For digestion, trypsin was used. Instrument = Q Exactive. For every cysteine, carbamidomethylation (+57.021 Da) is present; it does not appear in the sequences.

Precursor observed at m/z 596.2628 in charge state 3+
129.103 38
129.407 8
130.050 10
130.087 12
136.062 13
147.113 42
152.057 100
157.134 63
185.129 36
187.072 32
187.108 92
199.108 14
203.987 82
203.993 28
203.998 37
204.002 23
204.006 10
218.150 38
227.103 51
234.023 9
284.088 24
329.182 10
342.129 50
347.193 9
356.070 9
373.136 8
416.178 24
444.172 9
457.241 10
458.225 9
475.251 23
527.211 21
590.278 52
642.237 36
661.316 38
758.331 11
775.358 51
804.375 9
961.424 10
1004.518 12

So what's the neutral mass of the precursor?
In daltons, 1785.767, from (m/z − 1.00728) × 3.

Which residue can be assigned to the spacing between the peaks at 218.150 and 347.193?
The separation is 129.043, consistent with glutamate (E) at residue mass 129.043.

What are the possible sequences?
LAPEDGQDGENADQEAK
P(correct): 99%

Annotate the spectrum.
129.103 y1-H2O; 130.087 y1-NH3; 147.113 y1; 157.134 a2; 185.129 b2; 218.150 y2; 329.182 y3-H2O; 342.129 internal-PED; 347.193 y3; 373.136 internal-DQE; 444.172 internal-ADQE; 457.241 y4-H2O; 458.225 y4-NH3; 475.251 y4; 527.211 internal-PEDGQ; 590.278 y5; 642.237 internal-PEDGQD; 661.316 y6; 758.331 y7-NH3; 775.358 y7; 961.424 y9